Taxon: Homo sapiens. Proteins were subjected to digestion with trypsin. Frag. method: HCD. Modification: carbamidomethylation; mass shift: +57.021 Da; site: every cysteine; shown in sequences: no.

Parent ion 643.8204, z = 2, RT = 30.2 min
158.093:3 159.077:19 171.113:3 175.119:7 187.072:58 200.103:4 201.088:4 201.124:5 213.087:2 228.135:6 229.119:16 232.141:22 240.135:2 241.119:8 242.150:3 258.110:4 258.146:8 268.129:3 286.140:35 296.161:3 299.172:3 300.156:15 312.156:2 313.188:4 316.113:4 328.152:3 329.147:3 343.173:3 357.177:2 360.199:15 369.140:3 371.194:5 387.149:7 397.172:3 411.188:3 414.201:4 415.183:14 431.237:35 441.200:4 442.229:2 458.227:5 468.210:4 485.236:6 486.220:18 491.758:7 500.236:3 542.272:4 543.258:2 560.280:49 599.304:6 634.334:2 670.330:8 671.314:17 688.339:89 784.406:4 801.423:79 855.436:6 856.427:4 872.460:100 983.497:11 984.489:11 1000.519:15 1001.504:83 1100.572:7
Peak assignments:
y(8)	872.460
y(6)	688.339
y(9)	1001.504
y(7)	801.423
b(2)	187.072
y(5)	560.280
b(3)	286.140
y(4)	431.237
y(2)	232.141
a(2)	159.077
b(5)	486.220
y(6)-NH3	671.314
VQ[+0.9840] internal	229.119
AVQ[+0.9840] internal	300.156
y(3)	360.199
b(4)	415.183
y(9)-H2O	983.497
y(6)-H2O	670.330
a(3)	258.146
y(1)	175.119
y(10)	1100.572
y(8)-NH3	855.436
b(6)	599.304
LQE internal	371.194
a(5)	458.227
VQ[+0.9840]-CO internal	201.124
y(5)-H2O	542.272
b(5)-H2O	468.210
ALQ internal	313.188
AQ internal	200.103
Q[+0.9840]A internal	201.088
QE internal	258.110
b(4)-H2O	397.172
AV internal	171.113
LQ internal	242.150
QEA internal	329.147
b(3)-H2O	268.129
y(1)-NH3	158.093
y(3)-NH3	343.173
y(5)-NH3	543.258
Q[+0.9840]ALQ internal	442.229
Top candidate: DAVQ[+0.9840]ALQEAQGR, 99%
Molecular formula: C52H87N17O21
Share of listed intensity explained: 88%
Bond coverage: 10 of 11
From protein: C-type lectin domain family 11 member A (CLEC11A, Q9Y240)
Organism: Homo sapiens
Measured neutral mass: 1285.626 Da
Order not shown by the fragments: D1-A2